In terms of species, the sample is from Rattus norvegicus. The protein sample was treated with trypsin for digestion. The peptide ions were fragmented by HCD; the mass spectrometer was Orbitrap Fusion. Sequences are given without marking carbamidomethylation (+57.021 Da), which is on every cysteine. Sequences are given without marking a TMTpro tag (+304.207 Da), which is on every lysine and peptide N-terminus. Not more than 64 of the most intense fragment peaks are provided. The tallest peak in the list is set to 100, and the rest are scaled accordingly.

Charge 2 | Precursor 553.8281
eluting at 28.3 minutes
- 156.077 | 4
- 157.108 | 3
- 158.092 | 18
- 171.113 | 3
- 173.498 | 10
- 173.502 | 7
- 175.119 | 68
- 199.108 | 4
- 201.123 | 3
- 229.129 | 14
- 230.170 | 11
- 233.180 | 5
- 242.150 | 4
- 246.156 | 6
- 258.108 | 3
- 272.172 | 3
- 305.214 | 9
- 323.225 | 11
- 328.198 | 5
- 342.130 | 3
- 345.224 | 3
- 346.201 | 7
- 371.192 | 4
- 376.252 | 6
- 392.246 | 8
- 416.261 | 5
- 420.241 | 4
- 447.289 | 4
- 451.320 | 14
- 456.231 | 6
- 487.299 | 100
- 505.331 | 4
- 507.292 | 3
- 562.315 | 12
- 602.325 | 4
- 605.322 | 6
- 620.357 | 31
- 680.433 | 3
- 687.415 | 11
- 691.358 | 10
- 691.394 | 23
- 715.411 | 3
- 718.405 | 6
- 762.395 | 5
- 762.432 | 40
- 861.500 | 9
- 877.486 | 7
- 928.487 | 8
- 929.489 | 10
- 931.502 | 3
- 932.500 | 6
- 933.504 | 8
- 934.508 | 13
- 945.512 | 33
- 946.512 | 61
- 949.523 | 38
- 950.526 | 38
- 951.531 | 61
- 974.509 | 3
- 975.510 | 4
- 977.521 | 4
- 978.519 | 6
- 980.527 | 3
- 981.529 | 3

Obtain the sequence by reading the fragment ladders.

The precursor's neutral mass is 1105.642 Da, given m/z 553.8281 and charge 2+.

y ions in order from the C-terminus, measured from water plus a proton (19.018):
y1 175.119: +156.101 = R
y2 246.156: +71.037 = A
y3 345.224: +99.068 = V
y4 416.261: +71.037 = A
y5 487.299: +71.038 = A
y6 602.325: +115.026 = D
y7 715.411: +113.086 = L/I
From the final y ion to the full peptide (MH+): 391.24 = S with the terminal +304.21

Here is the b series, read from the N-terminus and starting from a proton (1.007):
b1 392.246: +391.239 = S with the terminal +304.21
b2 505.331: +113.085 = L/I
b3 620.357: +115.026 = D
b4 691.394: +71.037 = A
b5 762.432: +71.038 = A
b6 861.500: +99.068 = V
MH+ less water exceeds the last b ion by 227.14, corresponding to perhaps A + R, or L/I + N, or Q + V (order unknown)

Record: peptide SLDAAVAR, matched; mass 1105.642 Da, calculated. The masses do not tell L from I, so that choice is not read from the ladders.

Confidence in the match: 99%
Peaks accounted for: y1-H2O 157.108; y1-NH3 158.092; internal AV 171.113; y1 175.119; y2-NH3 229.129; internal AAV 242.150; y2 246.156; internal DAA 258.108; intact tag 305.214; y3-NH3 328.198; y3 345.224; internal LDAA 371.192; b1 392.246; y4 416.261; y5 487.299; b2 505.331; y6 602.325; b3 620.357; b4 691.394; y7 715.411; b5 762.432; b6 861.500